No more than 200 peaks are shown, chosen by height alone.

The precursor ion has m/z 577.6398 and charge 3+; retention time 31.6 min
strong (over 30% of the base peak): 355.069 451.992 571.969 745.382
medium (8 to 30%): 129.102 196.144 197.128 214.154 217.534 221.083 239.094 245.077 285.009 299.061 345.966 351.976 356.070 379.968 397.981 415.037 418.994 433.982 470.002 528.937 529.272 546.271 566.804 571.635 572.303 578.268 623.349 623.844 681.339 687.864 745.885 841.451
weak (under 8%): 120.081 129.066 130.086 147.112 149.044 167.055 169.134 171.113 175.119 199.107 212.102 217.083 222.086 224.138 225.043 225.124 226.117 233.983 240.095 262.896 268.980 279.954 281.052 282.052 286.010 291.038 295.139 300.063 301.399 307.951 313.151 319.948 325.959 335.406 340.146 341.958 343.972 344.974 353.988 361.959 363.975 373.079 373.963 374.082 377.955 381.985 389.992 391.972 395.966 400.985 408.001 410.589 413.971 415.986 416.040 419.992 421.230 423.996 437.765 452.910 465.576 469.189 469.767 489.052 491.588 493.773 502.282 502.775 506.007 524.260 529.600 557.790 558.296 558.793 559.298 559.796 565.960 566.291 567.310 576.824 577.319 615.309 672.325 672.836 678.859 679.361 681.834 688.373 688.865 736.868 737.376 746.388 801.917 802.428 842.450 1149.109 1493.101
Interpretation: QIDELEETNRSLRK (prob. 0.99)
Calculated mass: 1729.8959 Da
Intensity explained: 27%
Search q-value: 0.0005
Protein: Filamin A-interacting protein 1-like (Filip1l, Q6P6L0)
Position in protein: 331-344
Protein's organism: Mus musculus
Precursor neutral mass: 1729.898 Da
Marked peaks:
745.382  y12++
571.969  parent-H2O+++ isotope
571.635  parent-H2O+++
745.885  y12++ isotope
623.349  y10++
566.804  y9++
572.303  parent-H2O+++ 2nd isotope
129.102  y1-H2O
687.864  y11++
214.154  a2
567.310  y9++ isotope
502.282  y8++
746.388  y12++ 2nd isotope
340.146  b3-NH3
678.859  y11-H2O++
736.868  y12-NH3++
437.765  y7++
679.361  y11-H2O++ isotope
469.189  b4-NH3
801.917  y13++
225.124  b2-NH3
737.376  y12-NH3++ isotope
224.138  b2-H2O
493.773  y8-NH3++
558.296  y9-NH3++
557.790  y9-H2O++
147.112  y1
558.793  y9-NH3++ isotope
130.086  y1-NH3

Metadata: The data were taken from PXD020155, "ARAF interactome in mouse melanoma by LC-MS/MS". The sample under study is from Mus musculus. Conditions of this sample: strain: NRAS-mutated mouse melanoma cells; material: cultured melanoma cells; medium: HAM F-12 with 10% fetal bovine serum; extract: anti-ARAF immunoprecipitation, on-bead tryptic digest. Protein cleavage by trypsin. These are HCD spectra acquired on Q Exactive HF-X.